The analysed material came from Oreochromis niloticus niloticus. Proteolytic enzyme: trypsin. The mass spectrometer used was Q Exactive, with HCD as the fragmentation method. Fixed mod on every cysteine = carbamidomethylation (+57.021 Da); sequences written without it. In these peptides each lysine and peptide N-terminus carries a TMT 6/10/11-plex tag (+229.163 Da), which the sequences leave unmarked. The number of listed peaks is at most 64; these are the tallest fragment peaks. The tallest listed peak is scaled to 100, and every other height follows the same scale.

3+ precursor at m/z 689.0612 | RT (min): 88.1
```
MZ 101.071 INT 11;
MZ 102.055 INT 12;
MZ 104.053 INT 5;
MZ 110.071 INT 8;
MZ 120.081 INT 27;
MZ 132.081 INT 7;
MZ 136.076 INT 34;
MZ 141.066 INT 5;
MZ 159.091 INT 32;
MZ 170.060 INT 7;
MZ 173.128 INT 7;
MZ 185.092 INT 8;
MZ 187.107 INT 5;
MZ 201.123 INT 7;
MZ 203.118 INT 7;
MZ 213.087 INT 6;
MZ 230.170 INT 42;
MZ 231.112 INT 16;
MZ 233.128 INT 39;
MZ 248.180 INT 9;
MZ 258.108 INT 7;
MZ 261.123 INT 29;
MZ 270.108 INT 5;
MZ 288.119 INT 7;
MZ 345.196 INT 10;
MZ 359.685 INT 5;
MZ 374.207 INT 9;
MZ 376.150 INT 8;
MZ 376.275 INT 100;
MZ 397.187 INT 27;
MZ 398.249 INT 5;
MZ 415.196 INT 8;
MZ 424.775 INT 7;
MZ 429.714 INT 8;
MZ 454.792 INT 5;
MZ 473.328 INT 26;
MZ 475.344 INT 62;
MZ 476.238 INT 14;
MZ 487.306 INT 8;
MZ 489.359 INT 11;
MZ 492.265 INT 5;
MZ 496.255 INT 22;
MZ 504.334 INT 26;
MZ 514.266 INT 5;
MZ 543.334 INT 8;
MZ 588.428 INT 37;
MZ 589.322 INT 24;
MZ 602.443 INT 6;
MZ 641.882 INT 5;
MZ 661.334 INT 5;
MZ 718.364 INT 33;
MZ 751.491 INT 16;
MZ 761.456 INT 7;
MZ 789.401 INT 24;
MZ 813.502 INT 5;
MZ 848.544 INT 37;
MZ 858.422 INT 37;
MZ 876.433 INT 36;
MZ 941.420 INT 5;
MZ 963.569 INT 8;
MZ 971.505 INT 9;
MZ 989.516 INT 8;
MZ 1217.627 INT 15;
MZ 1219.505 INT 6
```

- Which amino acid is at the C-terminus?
  K, that is, lysine.

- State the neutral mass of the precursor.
  The expression (m/z − 1.00728) × 3 evaluates to 2064.162 Da.

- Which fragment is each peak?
  376.275,y1
475.344,y2
588.428,y3
751.491,y4
848.544,y5
424.775,y5++
963.569,y6
345.196,b1
476.238,b2
589.322,b3
718.364,b4
789.401,b5
876.433,b6
989.516,b7
1217.627,b9
858.422,b6-H2O
971.505,b7-H2O
173.128,int SI-CO
185.092,int DP-CO
201.123,int SI
213.087,int DP
233.128,int PY-CO
261.123,int PY
270.108,int EAS-H2O
288.119,int EAS
374.207,int PYL
376.150,int DPY
102.055,imm E
104.053,imm M
136.076,imm Y
230.170,tag ion

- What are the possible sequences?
  DMLEASILDPYLVK 99%

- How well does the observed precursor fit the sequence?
  The deviation from the calculated m/z of 689.0600 is +1.7 ppm.